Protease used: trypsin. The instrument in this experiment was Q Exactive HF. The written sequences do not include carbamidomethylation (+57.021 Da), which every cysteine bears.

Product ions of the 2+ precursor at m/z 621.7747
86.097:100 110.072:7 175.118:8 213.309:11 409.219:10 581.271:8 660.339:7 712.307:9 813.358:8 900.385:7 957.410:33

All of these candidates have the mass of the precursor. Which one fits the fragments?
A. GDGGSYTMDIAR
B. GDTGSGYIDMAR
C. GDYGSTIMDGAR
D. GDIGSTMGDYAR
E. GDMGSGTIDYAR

Pick D, GDIGSTMGDYAR.

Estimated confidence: 0.99
Peak annotations:
86.097: immonium L/I
175.118: y1
409.219: y3
581.271: y5
712.307: y6
813.358: y7
900.385: y8
957.410: y9